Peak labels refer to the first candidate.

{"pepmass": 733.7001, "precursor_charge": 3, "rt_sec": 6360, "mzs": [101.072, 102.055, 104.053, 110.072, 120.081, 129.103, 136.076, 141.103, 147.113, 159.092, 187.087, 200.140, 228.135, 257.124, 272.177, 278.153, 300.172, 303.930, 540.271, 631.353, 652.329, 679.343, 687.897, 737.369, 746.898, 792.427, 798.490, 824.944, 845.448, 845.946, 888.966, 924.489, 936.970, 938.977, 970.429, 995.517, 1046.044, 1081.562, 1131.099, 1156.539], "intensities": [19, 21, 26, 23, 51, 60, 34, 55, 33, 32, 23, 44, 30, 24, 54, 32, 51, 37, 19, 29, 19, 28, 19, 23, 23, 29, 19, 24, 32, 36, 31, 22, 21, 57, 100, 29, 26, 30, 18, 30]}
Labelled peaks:
102.055,Imm-E
104.053,Imm-M
110.072,Imm-H
120.081,Imm-F
129.103,y1-H2O
147.113,y1
159.092,Imm-W
228.135,internal-LGG
257.124,internal-NAA
272.177,a2
278.153,y2
300.172,b2
737.369,y13++
970.429,y8
1156.539,y10
Peptide call: LWNAALGGFLSVPDHVEDMK [90%]
Theoretical neutral mass: 2198.0830 Da; Bond coverage: 6 of 19; Protein match: Crystallin beta-gamma domain containing 2 (Crybg2, A0A2I3BQG2); Position in protein: 1697-1716; Species: Mus musculus; Order not fixed by the main ion series: L1-W2, N3-G7, G8-L10, S11-V12, P13-D18

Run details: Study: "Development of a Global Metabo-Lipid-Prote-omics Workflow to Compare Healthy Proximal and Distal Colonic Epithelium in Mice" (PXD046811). Species sampled: Mus musculus. Conditions of this sample: genotype: wild type; health: healthy. Proteolysis: trypsin. The peptide ions were fragmented by HCD; the mass spectrometer was Q Exactive HF-X.